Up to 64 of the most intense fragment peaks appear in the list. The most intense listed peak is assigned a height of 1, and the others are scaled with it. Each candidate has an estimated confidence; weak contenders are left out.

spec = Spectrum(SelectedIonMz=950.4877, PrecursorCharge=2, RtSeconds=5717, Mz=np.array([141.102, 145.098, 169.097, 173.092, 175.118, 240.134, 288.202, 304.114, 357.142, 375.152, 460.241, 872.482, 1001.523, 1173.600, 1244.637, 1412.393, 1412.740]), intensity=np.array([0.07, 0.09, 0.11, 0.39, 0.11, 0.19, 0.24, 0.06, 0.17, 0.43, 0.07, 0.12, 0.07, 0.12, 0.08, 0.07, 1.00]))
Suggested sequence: ATSDIPAAATEAEALAELR (99%)
PTMs: none | Chemical formula: C80H134N22O31 | Monoisotopic mass: 1898.9585 Da | Error: +1.2 ppm | Cleavages seen: 9 of 18 | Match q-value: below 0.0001 | Neutral mass: 1898.961 Da
Peaks accounted for:
141.102  internal PA-CO
145.098  a2
169.097  internal PA
173.092  b2
175.118  y1
240.134  internal PAA
288.202  y2
304.114  internal TSD
357.142  b4-H2O
375.152  b4
872.482  y8
1001.523  y9
1173.600  y11
1244.637  y12
1412.740  y14

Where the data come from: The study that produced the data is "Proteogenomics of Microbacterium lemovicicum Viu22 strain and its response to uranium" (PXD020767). Material from Microbacterium sp. LEw-1055 was analysed. Experimental condition: strain: Viu22. The sample was digested using trypsin. MS instrument: Q Exactive HF.